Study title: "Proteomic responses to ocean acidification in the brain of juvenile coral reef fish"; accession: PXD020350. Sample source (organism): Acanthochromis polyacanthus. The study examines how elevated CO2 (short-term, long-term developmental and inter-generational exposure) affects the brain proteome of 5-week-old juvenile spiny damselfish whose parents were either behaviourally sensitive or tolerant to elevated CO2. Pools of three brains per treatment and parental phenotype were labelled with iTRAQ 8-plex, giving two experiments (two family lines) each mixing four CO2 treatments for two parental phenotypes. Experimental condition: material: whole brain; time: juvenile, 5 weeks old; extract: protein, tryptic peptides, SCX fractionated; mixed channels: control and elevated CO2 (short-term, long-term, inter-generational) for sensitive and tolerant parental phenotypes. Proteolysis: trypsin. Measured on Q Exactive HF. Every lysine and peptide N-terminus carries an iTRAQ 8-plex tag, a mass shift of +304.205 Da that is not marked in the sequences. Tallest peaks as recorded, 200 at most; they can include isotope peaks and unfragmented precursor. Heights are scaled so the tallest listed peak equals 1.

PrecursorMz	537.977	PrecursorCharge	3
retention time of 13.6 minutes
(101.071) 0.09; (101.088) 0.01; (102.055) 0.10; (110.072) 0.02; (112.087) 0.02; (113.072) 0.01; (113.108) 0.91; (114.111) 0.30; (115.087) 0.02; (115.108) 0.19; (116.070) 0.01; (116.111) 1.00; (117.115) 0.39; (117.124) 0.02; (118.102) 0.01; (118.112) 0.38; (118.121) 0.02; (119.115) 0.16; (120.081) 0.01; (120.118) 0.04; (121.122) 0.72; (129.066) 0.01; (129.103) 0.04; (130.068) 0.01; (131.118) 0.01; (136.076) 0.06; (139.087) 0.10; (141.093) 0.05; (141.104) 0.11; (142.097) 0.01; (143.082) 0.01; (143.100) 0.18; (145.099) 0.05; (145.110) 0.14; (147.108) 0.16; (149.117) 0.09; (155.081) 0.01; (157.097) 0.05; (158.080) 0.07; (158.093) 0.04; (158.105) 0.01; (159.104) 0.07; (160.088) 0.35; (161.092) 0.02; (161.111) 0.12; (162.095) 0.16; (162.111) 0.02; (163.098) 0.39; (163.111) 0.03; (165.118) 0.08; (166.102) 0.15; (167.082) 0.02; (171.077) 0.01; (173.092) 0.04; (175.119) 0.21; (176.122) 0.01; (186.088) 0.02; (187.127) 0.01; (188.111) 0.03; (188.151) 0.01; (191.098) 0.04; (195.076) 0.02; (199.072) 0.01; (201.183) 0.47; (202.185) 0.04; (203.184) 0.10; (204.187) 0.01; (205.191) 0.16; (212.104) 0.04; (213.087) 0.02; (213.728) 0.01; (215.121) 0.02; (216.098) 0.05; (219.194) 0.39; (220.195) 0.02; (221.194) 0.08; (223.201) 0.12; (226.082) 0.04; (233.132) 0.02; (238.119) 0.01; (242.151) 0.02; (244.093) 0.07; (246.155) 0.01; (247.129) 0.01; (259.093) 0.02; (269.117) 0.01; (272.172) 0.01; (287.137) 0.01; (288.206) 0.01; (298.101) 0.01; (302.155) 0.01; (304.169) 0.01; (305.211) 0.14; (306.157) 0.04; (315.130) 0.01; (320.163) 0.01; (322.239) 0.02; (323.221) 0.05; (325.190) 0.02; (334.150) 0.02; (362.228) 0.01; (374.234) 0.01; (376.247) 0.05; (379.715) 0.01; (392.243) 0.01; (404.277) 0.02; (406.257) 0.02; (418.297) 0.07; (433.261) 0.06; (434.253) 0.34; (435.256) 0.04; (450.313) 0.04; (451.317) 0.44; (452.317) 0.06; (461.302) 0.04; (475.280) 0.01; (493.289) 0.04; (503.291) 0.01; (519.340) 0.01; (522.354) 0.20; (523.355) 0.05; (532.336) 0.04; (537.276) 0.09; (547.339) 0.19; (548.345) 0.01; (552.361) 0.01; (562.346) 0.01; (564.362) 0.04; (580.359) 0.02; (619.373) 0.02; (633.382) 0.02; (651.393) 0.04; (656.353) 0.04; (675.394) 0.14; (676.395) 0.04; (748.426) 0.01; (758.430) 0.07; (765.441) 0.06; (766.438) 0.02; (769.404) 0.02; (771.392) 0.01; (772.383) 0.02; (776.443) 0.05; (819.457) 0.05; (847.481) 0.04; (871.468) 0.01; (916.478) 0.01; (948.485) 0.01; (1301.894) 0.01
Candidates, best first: {"ELQTANEAK": "99%"}
PTMs: only the fixed ones | Chemical formula: C55[13C]14H118N18[15N]2O23 | Backbone bonds with an ion: 8 of 8 | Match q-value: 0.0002 | Protein match: Switch-associated protein 70 (A0A3Q1EYH4) | Taxon: Acanthochromis polyacanthus | Neutral mass: 1610.909 Da | Stretches of unproven order: none
Identified fragments: 116.111 (tag reporter), 113.108 (tag reporter), 121.122 (tag reporter), 451.317 (y1+), 117.115 (tag reporter), 118.112 (tag reporter), 434.253 (b1+), 114.111 (tag reporter), 522.354 (y2+), 115.108 (tag reporter), 547.339 (b2+), 119.115 (tag reporter), 675.394 (b3+), 305.211 (whole tag), 102.055 (immonium E), 101.071 (immonium Q), 758.430 (b4-H2O+), 452.317 (y1+ M+1), 765.441 (y4+), 776.443 (b4+), 523.355 (y2+ M+1), 819.457 (y5-NH3+), 651.393 (y3+), 435.256 (b1+ M+1), 847.481 (b5+), 120.118 (tag reporter), 676.395 (b3+ M+1), 633.382 (y3-H2O+), 766.438 (y4+ M+1), 406.257 (a1+), 118.121 (tag reporter), 548.345 (b2+ M+1), 118.102 (tag reporter), 315.130 (internal-ANE), 519.340 (a2+), 287.137 (internal-TAN)